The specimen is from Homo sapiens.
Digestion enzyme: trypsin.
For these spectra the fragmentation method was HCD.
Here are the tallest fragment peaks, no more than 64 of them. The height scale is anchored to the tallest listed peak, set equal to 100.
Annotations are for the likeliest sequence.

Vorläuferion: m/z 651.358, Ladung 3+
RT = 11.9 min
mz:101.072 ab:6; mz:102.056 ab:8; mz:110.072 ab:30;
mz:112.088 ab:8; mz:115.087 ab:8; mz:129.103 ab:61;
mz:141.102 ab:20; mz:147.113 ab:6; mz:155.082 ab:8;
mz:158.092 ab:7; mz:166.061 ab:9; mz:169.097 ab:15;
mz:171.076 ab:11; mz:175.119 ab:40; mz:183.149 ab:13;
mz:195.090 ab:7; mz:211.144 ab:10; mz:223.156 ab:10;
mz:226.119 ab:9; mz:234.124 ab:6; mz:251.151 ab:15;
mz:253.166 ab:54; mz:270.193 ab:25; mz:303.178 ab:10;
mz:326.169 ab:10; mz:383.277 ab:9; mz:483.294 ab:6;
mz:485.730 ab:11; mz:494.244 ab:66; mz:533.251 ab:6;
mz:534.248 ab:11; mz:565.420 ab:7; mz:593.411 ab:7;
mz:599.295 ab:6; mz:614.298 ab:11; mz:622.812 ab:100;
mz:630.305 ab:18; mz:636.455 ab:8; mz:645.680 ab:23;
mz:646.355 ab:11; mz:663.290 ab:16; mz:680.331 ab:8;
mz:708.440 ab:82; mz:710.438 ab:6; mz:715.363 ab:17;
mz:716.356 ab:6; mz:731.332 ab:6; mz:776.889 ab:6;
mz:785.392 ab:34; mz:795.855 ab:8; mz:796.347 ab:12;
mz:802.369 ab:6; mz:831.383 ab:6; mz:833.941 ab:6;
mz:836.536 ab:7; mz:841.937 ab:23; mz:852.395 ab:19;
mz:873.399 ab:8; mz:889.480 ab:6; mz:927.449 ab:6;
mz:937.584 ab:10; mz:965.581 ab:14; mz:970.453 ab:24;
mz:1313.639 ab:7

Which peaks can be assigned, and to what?
175.119 is y1, 303.178 is y2, 534.248 is y4, 663.290 is y5, 494.244 is y8++, 622.812 is y10++, 680.331 is y11++, 785.392 is y13++, 841.937 is y14++, 270.193 is b2, 383.277 is b3, 593.411 is b5, 708.440 is b6, 836.536 is b7, 965.581 is b8, 483.294 is b8++, 889.480 is b15++, 158.092 is y1-NH3, 802.369 is y6-NH3, 873.399 is y7-NH3, 970.453 is y8-NH3, 485.730 is y8-NH3++, 614.298 is y10-NH3++, 776.889 is y13-NH3++, 253.166 is b2-NH3, 565.420 is a5, 937.584 is a8, 645.680 is precursor-NH3+++, 141.102 is PA-CO internal, 169.097 is PA internal, 183.149 is LP-CO internal, 211.144 is LP internal, 326.169 is PLD internal, 101.072 is immonium Q, 102.056 is immonium E, 112.088 is immonium R-NH3

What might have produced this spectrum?
LRLPLDKEPAREC(cam)AQR
Chance of being right: 90%

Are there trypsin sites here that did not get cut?
The number of missed sites is 3: after R2, K7 and R11.

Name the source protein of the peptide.
Plectin (PLEC, Q15149), residues 1144 to 1159.

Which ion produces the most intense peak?
The identity of the m/z 622.812 peak is y10++: the last 10 residues (KEPARECAQR), charge 2+.